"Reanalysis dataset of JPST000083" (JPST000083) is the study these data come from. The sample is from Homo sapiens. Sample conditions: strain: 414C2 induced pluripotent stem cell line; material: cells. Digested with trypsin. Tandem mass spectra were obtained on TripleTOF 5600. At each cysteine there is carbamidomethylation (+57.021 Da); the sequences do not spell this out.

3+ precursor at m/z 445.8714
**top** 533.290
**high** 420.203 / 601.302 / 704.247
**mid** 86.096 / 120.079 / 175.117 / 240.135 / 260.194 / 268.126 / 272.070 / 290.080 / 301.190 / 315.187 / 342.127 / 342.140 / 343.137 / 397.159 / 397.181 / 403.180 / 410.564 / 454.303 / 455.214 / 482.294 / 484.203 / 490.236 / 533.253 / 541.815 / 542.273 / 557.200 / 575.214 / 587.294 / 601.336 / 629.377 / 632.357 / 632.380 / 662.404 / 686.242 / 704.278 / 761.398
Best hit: EGVECEVINMR
Reliability: 99%
Modifications: only the fixed ones
Theoretical neutral mass: 1334.5959 Da
Share of listed intensity explained: 45%
Bond coverage: 5 of 10
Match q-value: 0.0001
Protein: Pyruvate dehydrogenase E1 component subunit beta, mitochondrial (PDHB, P11177)
Protein positions: 259-269
Species: Homo sapiens
Measured neutral mass: 1334.592 Da
Annotated peaks: 86.10 (imm L/I) | 175.12 (y1+) | 268.13 (b3-H2O+) | 272.07 (EC-H2O internal) | 290.08 (EC internal) | 403.18 (y3-NH3+) | 420.20 (y3+) | 533.29 (y4+) | 557.20 (b5-H2O+) | 575.21 (b5+) | 632.36 (y5+) | 686.24 (b6-H2O+) | 761.40 (y6+)